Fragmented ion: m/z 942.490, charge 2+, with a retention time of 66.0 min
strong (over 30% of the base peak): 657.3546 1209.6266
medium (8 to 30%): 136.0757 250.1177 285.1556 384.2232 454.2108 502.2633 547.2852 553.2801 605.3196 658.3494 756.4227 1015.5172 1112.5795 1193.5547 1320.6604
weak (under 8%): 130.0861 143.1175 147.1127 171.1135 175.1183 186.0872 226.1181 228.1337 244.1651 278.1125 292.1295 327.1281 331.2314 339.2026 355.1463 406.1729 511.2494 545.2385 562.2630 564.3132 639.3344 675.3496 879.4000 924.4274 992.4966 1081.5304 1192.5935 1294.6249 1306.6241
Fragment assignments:
| m/z | ion |
|---|---|
| 147.1127 | y1 |
| 331.2314 | y3 |
| 657.3546 | y7 |
| 756.4227 | y8 |
| 1015.5172 | y10 |
| 1112.5795 | y11 |
| 1209.6266 | y12 |
| 605.3196 | y12++ |
| 384.2232 | b4 |
| 547.2852 | b5 |
| 675.3496 | b6 |
| 130.0861 | y1-NH3 |
| 1192.5935 | y12-NH3 |
| 1320.6604 | y13-NH3 |
| 143.1175 | int(GI-CO) |
| 171.1135 | int(GI) |
| 226.1181 | int(QP) |
| 228.1337 | int(IN) |
| 250.1177 | int(NY-CO) |
| 278.1125 | int(NY) |
| 285.1556 | int(GIN) |
| 292.1295 | int(YQ) |
| 327.1281 | int(PGGD) |
| 406.1729 | int(NYQ) |
| 454.2108 | int(PPC[Carbamidomethyl]V) |
| 511.2494 | int(PGGDLA) |
| 553.2801 | int(PPC[Carbamidomethyl]VV) |
| 136.0757 | Imm-Y |
Proposed sequence: VGINYQPPC[Carbamidomethyl]VVPGGDLAK, confident
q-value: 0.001 | Residues the ladder does not order: V1-N4, C9-V10, P12-D15, L16-A17

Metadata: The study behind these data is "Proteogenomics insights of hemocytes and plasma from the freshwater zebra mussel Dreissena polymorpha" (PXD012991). Source organism: Dreissena polymorpha. Digestion was done with trypsin. MS instrument: Q Exactive.